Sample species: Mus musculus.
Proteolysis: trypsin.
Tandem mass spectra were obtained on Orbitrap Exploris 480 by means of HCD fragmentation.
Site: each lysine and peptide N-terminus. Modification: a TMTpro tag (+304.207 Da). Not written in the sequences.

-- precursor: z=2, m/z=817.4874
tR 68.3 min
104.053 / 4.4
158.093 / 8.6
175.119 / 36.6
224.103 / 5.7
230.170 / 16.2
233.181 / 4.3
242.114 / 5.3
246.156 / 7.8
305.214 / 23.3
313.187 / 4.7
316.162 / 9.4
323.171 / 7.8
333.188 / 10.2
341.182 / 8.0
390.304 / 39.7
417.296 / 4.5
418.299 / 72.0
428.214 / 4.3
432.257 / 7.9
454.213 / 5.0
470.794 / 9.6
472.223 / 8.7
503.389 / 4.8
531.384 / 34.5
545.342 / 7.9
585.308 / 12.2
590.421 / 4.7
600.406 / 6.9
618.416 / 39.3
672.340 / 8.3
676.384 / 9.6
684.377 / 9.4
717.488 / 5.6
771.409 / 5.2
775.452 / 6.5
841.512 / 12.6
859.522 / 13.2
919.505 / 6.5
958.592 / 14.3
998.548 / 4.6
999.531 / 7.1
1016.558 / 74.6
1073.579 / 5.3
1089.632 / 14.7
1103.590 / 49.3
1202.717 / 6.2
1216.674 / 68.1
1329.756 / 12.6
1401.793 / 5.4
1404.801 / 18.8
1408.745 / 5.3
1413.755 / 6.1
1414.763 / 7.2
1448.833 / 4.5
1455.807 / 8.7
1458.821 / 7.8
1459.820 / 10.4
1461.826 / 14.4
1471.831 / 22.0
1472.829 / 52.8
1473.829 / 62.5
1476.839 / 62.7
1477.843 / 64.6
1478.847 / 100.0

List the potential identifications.
LLSPGSVMLVSAR - 99%

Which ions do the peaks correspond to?
1016.558 [y10], 418.299 [b1], 1216.674 [y12], 1103.590 [y11], 390.304 [a1], 618.416 [b3], 175.119 [y1], 531.384 [b2], 305.214 [whole tag], 1089.632 [b8], 958.592 [b7], 859.522 [b6], 841.512 [b6-18], 585.308 [internal-PGSVML], 333.188 [y3], 676.384 [y6], 316.162 [y3-17], 472.223 [internal-PGSVM], 158.093 [y1-17], 341.182 [internal-PGSV], 545.342 [y5], 432.257 [y4], 246.156 [y2], 999.531 [y10-17], 600.406 [b3-18], 919.505 [y9], 775.452 [y7], 1202.717 [b9], 224.103 [internal-SPG-18], 242.114 [internal-SPG], 503.389 [a2], 590.421 [a3], 998.548 [y10-18], 104.053 [imm(M)]

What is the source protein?
Sepiapterin reductase (Spr, Q64105), residues 31 to 43.

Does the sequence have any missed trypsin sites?
No missed cleavages.

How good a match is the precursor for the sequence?
Theoretical m/z = 817.4852, thus error = +2.7 ppm.

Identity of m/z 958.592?
At m/z 958.592: b7, corresponding to the first 7 residues (LLSPGSV), charge 1+.